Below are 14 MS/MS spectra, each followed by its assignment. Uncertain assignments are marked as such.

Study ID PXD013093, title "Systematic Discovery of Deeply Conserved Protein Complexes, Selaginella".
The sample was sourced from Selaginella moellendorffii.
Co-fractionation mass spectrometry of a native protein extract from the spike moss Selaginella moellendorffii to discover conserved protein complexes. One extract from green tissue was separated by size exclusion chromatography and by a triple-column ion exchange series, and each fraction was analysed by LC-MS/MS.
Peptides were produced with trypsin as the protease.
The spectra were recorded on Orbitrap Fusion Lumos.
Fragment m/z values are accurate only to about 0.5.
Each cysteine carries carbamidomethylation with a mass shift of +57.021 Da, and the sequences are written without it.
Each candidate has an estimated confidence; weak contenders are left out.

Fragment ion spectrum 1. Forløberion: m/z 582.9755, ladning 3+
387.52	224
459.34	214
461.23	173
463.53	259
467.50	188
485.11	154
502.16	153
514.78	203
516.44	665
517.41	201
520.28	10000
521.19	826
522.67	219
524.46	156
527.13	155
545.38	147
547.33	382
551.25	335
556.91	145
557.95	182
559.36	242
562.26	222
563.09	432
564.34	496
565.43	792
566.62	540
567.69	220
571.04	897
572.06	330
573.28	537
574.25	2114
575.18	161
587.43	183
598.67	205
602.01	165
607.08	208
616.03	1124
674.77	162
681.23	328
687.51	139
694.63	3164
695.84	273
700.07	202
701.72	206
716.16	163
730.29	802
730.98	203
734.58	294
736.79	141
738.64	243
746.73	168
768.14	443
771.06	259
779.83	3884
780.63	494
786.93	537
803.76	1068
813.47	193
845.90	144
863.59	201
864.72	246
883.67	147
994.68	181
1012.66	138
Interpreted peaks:
516.44 y4
863.59 y7 +EFA
730.98 y13^2
779.83 y14^2 +P
520.28 y14^3
616.03 b12^2
730.29 b14^2 +EV
Shortlist:
- STPSPDKVAEFAEVIR as its M+1 isotope - 50%
- STPSPDKVAEFAEVLR as its M+1 isotope - 50%
I/L variants: identical fragment masses.
Precursor neutral mass: 1745.905 Da (M+1 peak)

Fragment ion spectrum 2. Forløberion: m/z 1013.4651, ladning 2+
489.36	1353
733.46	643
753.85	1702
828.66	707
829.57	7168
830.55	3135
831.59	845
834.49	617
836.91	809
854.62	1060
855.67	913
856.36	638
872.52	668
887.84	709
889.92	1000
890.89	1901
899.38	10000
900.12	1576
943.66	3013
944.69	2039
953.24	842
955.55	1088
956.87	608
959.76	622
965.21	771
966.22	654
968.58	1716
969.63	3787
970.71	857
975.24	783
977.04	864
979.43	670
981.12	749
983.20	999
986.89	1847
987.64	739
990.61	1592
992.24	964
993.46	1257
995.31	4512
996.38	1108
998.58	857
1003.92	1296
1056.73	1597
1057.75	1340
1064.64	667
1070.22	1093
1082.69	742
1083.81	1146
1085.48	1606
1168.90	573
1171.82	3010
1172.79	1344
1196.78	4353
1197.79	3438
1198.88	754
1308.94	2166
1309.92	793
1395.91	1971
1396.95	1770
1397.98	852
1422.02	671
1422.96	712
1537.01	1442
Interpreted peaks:
489.36 y4
829.57 y8
943.66 y9 +N
1056.73 y10 +L
1171.82 y11 +D
1308.94 y12 +H
1395.91 y13 +S
899.38 y16^2 +SWQ
956.87 y17^2 +D
854.62 b7
969.63 b8 +D
1082.69 b9 +L
1196.78 b10 +N
1422.02 b13 +PGA
1537.01 b14 +D
1064.64 b9-H2O
1168.90 a10
830.55 y8 isotope
944.69 y9 isotope
970.71 b8 isotope
1057.75 y10 isotope
1172.79 y11 isotope
1197.79 b10 isotope
1309.92 y12 isotope
1396.95 y13 isotope
1422.96 b13 isotope
Shortlist:
- LDSWQSHDLNPGADWAGR as its M+1 isotope - 99%
Chemical formula: C88H125N27O29
Theoretical neutral mass: 2023.9137 Da
Precursor neutral mass: 2024.916 Da (M+1 peak)

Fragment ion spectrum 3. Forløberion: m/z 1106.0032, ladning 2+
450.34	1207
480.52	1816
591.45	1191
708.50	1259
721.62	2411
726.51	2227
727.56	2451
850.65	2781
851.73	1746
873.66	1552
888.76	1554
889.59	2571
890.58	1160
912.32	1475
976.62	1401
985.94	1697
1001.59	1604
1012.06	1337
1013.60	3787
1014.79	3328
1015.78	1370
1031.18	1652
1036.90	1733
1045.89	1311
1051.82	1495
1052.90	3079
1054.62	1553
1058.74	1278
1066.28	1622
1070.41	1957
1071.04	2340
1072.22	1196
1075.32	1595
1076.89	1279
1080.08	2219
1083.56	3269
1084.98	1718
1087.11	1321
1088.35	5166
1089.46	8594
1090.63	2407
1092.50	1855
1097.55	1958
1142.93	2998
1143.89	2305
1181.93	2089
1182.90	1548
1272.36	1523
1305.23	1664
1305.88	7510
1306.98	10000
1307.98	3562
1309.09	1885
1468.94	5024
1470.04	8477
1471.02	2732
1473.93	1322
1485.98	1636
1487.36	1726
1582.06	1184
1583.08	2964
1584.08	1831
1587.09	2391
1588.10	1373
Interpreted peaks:
480.52 y5
721.62 y7 +IQ
850.65 y8 +E
1013.60 y9 +Y
1142.93 y10 +E
1305.88 y11 +Y
1468.94 y12 +Y
1582.06 y13 +L
591.45 y6-NH3
726.51 b7-NH3
889.59 b8-NH3
851.73 y8 isotope
890.58 b8-NH3 isotope
1143.89 y10 isotope
Shortlist:
- QNDSGQLYYEYEIQGPVAH - 90%
Chemical formula: C98H139N25O34
Theoretical neutral mass: 2209.9916 Da
Precursor mass error: +0.1 ppm
Taxon: Selaginella moellendorffii
Precursor neutral mass: 2209.992 Da

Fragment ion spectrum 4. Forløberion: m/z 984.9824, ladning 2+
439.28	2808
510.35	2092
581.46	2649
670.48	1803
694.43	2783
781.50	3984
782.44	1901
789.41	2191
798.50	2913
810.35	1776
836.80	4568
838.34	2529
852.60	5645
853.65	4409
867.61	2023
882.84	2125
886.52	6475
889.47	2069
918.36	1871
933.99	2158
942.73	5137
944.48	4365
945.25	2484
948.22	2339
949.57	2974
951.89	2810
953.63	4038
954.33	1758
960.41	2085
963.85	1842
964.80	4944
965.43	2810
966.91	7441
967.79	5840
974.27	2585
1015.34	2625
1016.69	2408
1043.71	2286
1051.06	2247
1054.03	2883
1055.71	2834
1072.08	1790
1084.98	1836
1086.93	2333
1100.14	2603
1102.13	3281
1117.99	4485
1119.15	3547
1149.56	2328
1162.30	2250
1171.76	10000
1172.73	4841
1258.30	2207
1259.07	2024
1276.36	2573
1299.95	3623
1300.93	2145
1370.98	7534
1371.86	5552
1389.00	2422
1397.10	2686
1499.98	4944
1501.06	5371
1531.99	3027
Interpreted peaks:
439.28 y3 +YEK
510.35 y4 +A
694.43 y6 +LA
781.50 y7 +S
852.60 y8 +A
1171.76 y10 +W[Trp->Kynurenin]E
1299.95 y11 +Q
1370.98 y12 +A
1499.98 y13 +E
670.48 b7
798.50 b8 +Q
1389.00 b13
581.46 y5 or b6-H2O
782.44 y7 isotope
1172.73 y10 isotope
1300.93 y11 isotope
1371.86 y12 isotope
1501.06 y13 isotope
Shortlist:
- LGADLEAQW[Trp->Kynurenin]EASLAAYEK - 90%
Chemical formula: C87H133N21O31
Theoretical neutral mass: 1967.9476 Da
Precursor mass error: +1.3 ppm
Precursor neutral mass: 1967.950 Da

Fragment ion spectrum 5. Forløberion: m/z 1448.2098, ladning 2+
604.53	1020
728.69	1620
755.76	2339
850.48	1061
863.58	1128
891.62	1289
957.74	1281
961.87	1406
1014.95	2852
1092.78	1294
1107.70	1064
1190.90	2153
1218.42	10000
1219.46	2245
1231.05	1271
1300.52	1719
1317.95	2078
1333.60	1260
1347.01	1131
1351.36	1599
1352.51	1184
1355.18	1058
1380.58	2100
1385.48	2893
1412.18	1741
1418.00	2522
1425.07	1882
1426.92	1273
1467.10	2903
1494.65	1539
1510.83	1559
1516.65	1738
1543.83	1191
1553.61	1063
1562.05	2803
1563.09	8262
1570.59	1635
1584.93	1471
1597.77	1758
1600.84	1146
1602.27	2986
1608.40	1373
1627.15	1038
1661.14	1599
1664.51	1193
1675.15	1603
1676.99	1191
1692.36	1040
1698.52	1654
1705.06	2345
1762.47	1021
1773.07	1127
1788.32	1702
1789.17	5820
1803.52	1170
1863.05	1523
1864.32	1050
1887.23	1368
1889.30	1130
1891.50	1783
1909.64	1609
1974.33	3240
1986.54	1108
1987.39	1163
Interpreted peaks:
728.69 y7
957.74 y9 +TQ
1014.95 y10 +G
1231.05 y12 +SE
1562.05 y15 +DTD
1675.15 y16 +I
1788.32 y17 +L
1887.23 y18 +V
1107.70 b10
891.62 b8-H2O
1863.05 b17-H2O
Shortlist:
- FGFAEDEIVVLIDTDSEGTQPTGANIR as its M+1 isotope - 85%
Chemical formula: C126H196N32O46
Theoretical neutral mass: 2893.3981 Da
Precursor neutral mass: 2894.405 Da (M+1 peak)

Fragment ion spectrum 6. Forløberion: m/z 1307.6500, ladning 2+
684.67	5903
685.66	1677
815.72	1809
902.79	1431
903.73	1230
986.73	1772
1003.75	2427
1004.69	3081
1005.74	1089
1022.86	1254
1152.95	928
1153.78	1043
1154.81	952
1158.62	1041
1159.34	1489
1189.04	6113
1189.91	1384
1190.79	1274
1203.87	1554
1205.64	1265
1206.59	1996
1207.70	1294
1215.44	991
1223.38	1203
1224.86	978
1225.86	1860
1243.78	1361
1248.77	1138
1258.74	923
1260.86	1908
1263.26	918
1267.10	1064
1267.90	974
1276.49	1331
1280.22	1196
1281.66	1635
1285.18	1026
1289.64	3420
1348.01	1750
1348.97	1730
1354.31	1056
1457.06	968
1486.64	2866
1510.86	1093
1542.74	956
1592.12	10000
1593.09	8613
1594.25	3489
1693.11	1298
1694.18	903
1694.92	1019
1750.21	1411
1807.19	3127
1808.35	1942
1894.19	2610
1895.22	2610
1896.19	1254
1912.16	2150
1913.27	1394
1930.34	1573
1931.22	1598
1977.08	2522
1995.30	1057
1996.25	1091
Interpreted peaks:
684.67 y6
815.72 y7 +M
902.79 y8 +S
1003.75 y9 +T
1203.87 y11 +SL
1260.86 y12 +G
1348.01 y13 +S
1592.12 y15 +PF
1693.11 y16 +T
1750.21 y17 +G
1807.19 y18 +G
1894.19 y19 +S
1995.30 y20 +T
1215.44 y24^2
1022.86 b11
986.73 y9-NH3
1004.69 b11-H2O
1248.77 b13-H2O
1912.16 b20-H2O
685.66 y6 isotope
1005.74 b11-H2O isotope
1348.97 y13 isotope
1593.09 y15 isotope
1694.18 y16 isotope
1808.35 y18 isotope
1895.22 y19 isotope
1913.27 b20-H2O isotope
1996.25 y20 isotope
Shortlist:
- SPLYGTTSGGTPFSGSLTSMPLEGLR as its M+1 isotope - 99%
Chemical formula: C114H181N29O39S
Theoretical neutral mass: 2612.2792 Da
Taxon: Selaginella moellendorffii
Precursor neutral mass: 2613.285 Da (M+1 peak)

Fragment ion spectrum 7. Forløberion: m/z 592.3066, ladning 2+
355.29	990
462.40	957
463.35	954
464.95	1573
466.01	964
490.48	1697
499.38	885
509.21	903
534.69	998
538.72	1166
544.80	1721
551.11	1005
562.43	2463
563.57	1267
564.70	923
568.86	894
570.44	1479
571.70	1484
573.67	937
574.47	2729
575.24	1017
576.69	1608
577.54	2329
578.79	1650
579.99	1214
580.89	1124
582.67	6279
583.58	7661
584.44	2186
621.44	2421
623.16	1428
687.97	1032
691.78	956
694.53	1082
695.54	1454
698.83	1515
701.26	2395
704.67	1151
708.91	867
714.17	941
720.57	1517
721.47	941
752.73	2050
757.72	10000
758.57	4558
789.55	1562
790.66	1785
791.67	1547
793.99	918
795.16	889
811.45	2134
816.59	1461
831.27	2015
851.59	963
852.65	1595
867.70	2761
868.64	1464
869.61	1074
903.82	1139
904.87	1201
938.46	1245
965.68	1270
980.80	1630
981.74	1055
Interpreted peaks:
490.48 y5
621.44 y6 +M
720.57 y7 +V
867.70 y8 +F
980.80 y9 +I
562.43 b5
851.59 b8 +MSA
965.68 b9 +N
582.67 parent-H2O^2
868.64 y8 isotope
981.74 y9 isotope
Shortlist:
- MAIFVMSANAK as its M+1 isotope - 99%
Chemical formula: C52H87N13O14S2
Theoretical neutral mass: 1181.5937 Da
Taxon: Selaginella moellendorffii
Precursor neutral mass: 1182.599 Da (M+1 peak)

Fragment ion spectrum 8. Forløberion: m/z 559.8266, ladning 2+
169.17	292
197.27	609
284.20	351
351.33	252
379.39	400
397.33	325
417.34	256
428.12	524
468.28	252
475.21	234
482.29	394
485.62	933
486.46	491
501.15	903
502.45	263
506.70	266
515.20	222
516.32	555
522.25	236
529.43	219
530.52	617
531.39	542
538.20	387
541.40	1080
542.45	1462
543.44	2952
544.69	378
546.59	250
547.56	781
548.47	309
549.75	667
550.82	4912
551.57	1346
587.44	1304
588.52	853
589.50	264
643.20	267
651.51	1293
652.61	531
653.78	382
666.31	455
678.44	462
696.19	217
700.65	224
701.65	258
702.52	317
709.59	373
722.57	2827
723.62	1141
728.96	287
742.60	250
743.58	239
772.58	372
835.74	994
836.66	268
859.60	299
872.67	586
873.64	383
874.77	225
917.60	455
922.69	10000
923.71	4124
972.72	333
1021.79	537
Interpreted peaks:
651.51 y5
722.57 y6 +A
835.74 y7 +I
922.69 y8 +S
1021.79 y9 +V
197.27 b2 +PV
284.20 b3 +S
397.33 b4 +I
859.60 b8
972.72 b9 +L
379.39 b4-H2O
742.60 b7-H2O
550.82 parent-H2O^2
652.61 y5 isotope
723.62 y6 isotope
836.66 y7 isotope
923.71 y8 isotope
Shortlist:
- PVSIAYEVLK - 99%
Chemical formula: C53H87N11O15
Theoretical neutral mass: 1117.6383 Da
Precursor mass error: +0.3 ppm
Precursor neutral mass: 1117.639 Da

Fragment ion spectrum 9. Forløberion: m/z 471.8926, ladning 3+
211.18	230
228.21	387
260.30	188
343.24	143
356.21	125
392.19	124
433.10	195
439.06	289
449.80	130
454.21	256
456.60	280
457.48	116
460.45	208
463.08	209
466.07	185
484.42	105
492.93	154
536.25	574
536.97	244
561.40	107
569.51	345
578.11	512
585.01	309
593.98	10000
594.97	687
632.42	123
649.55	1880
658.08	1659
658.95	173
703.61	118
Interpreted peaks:
536.25 y11^2
593.98 y12^2 +D
658.08 y13^2 +Q
439.06 y13^3
228.21 b2 +VQ
578.11 b12^2
585.01 y12-H2O^2
211.18 b2-NH3
Shortlist:
- VQDSSGHAAN[Deamidated]GELK - 95%
Chemical formula: C57H92N18O24
Theoretical neutral mass: 1412.6532 Da
Precursor mass error: +2.0 ppm
Precursor neutral mass: 1412.656 Da

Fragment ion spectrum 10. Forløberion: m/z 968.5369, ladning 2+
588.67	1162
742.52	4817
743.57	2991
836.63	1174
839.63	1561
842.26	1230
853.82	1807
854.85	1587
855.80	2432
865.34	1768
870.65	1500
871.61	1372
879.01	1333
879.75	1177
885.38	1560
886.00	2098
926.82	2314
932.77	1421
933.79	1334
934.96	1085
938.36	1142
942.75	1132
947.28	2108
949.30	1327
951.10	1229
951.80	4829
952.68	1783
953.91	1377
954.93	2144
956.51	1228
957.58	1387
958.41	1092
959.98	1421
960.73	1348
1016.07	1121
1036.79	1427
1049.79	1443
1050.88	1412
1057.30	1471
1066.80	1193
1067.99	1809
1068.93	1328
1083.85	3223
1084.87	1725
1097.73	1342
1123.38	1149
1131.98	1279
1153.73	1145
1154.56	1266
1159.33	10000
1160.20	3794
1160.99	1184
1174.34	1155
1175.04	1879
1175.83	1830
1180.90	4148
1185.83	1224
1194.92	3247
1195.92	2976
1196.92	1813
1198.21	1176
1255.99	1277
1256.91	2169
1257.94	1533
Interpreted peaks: no assignments
Shortlist: unassigned
Precursor neutral mass: 1935.059 Da

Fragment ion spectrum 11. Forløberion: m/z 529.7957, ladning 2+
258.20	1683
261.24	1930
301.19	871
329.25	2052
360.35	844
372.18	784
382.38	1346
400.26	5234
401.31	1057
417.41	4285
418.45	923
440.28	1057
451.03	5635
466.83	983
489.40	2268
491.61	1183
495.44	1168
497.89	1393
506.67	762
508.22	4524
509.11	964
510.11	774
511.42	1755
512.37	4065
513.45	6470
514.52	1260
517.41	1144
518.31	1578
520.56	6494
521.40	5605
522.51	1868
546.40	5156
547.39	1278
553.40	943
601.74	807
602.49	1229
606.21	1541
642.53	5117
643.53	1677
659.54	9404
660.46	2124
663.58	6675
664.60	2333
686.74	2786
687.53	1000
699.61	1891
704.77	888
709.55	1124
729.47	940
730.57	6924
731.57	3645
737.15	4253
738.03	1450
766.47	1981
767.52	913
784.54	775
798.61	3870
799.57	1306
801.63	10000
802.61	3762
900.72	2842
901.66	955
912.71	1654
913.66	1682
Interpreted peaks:
261.24 y2 +NK
360.35 y3 +V
417.41 y4 +G
546.40 y5 +E
659.54 y6 +I
730.57 y7 +A
801.63 y8 +A
900.72 y9 +V
451.03 y9^2
258.20 b3 +SAV
329.25 b4 +A
400.26 b5 +A
513.45 b6 +I
642.53 b7 +E
699.61 b8 +G
798.61 b9 +V
912.71 b10 +N
784.54 y8-NH3
382.38 b5-H2O
495.44 b6-H2O
401.31 b5 isotope
418.45 y4 isotope
514.52 b6 isotope
547.39 y5 isotope
643.53 b7 isotope
660.46 y6 isotope
731.57 y7 isotope
799.57 b9 isotope
802.61 y8 isotope
901.66 y9 isotope
Shortlist:
- SAVAAIEGVNK - 99%
Chemical formula: C45H79N13O16
Theoretical neutral mass: 1057.5768 Da
Precursor mass error: +0.1 ppm
Precursor neutral mass: 1057.577 Da

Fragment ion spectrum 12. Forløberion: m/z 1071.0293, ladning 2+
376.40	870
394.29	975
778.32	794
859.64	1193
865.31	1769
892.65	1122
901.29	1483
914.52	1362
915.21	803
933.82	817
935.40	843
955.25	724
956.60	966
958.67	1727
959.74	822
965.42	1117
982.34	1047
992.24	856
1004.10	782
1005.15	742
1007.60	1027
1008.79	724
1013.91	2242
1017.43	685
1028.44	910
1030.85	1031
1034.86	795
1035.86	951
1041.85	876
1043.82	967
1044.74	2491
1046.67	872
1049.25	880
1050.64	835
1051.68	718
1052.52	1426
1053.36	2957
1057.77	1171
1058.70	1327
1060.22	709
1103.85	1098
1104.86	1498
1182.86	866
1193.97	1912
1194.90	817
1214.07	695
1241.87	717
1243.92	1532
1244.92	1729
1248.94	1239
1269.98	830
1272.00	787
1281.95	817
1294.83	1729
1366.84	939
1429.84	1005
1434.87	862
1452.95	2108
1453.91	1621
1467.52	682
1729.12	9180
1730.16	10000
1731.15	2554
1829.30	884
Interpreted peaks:
859.64 y7
958.67 y8 +V
1057.77 y9 +V
1243.92 y10 +W
1429.84 y11 +W
1729.12 y14 +PDS
865.31 y14^2
965.42 y16^2 +TV
1013.91 y17^2 +P
1182.86 b10
1281.95 b11 +V
394.29 b4-H2O
959.74 y8 isotope
1730.16 y14 isotope
Shortlist:
- NPTVPDSWWVVENNDVIR as its M+1 isotope - 99%
Chemical formula: C96H142N26O30
Theoretical neutral mass: 2139.0385 Da
Precursor neutral mass: 2140.044 Da (M+1 peak)

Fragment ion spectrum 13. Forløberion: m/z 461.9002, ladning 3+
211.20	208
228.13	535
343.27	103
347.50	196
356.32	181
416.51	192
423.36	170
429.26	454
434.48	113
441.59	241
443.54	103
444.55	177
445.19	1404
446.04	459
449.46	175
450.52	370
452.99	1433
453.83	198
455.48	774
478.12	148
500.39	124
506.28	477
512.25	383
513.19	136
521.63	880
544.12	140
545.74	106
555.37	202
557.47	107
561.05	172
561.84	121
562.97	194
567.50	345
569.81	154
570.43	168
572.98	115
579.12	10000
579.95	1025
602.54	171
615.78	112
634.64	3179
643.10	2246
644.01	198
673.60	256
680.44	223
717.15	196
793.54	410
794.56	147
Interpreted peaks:
673.60 y7
521.63 y11^2
579.12 y12^2 +D
643.10 y13^2 +Q
228.13 b2 +VQ
512.25 y11-H2O^2
211.20 b2-NH3
Shortlist:
- VQDSSGHAAN[Deamidated]GVLK - 90%
Chemical formula: C57H94N18O22
Theoretical neutral mass: 1382.6790 Da
Precursor mass error: -0.2 ppm
Precursor neutral mass: 1382.679 Da

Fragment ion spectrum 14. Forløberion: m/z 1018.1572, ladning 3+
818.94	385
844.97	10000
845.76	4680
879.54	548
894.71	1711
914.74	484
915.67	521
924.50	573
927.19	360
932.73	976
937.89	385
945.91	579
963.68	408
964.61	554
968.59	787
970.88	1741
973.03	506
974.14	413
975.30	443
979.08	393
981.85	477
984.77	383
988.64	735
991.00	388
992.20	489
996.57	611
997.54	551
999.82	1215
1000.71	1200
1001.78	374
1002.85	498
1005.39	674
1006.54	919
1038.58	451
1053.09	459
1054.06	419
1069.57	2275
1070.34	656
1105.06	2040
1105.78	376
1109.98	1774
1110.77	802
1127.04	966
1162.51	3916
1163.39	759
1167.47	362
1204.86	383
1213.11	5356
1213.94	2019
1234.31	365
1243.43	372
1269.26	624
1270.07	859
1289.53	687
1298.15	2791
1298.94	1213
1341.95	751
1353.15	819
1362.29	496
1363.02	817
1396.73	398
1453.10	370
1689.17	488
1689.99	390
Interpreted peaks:
818.94 y15^2
932.73 y17^2 +DL
968.59 y18^2 +A
1069.57 y20^2 +SD
1105.06 y21^2 +A
1162.51 y22^2 +D
1213.11 y23^2 +T
1270.07 y24^2 +L
1298.15 y25^2 +G
1363.02 y26^2 +E
970.88 y27^3 +W
Shortlist:
- AAWEGLTDASDADLIAEQ[Deamidated]EIWAATHPAAK - 75%
Precursor neutral mass: 3051.450 Da